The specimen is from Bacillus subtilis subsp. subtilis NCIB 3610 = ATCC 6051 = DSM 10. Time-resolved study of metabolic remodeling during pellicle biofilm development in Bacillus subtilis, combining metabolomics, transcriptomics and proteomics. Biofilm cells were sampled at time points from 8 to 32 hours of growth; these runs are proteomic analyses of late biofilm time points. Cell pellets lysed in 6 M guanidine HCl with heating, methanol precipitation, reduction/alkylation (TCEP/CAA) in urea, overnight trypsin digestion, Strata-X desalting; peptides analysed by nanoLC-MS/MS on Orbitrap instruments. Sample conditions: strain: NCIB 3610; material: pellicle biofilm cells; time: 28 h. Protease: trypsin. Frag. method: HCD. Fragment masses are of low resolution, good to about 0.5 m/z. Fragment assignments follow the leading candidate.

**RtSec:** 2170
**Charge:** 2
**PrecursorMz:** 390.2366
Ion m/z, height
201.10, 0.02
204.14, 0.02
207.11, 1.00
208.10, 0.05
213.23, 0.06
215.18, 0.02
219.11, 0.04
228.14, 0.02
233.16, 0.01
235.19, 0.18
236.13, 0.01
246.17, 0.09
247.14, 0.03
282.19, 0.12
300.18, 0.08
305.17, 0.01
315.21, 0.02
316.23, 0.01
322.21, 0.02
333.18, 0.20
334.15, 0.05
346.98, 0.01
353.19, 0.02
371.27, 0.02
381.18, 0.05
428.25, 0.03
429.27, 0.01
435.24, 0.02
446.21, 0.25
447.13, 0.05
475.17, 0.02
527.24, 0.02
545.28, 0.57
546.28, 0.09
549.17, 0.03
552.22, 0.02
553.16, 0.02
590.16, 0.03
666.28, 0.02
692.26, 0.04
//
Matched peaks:
| m/z | ion |
|---|---|
| 246.17 | y2 +VK |
| 333.18 | y3 +S |
| 446.21 | y4 +L |
| 545.28 | y5 +V |
| 692.26 | y6 +F |
| 235.19 | b2 +SF |
| 334.15 | b3 +V |
| 228.14 | y2-H2O |
| 428.25 | y4-H2O |
| 207.11 | a2 |
| 381.18 | parent-H2O++ |
| 546.28 | y5 13C |
Candidates:
1) SFVLSVK, probability 0.99
Modified residues: none
Molecular formula: C37H62N8O10
Calculated mass: 778.4589 Da
Precursor mass error: -0.3 ppm
Explained intensity: 76%
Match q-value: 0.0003
From protein: Plipastatin synthase subunit D (ppsD, P94459)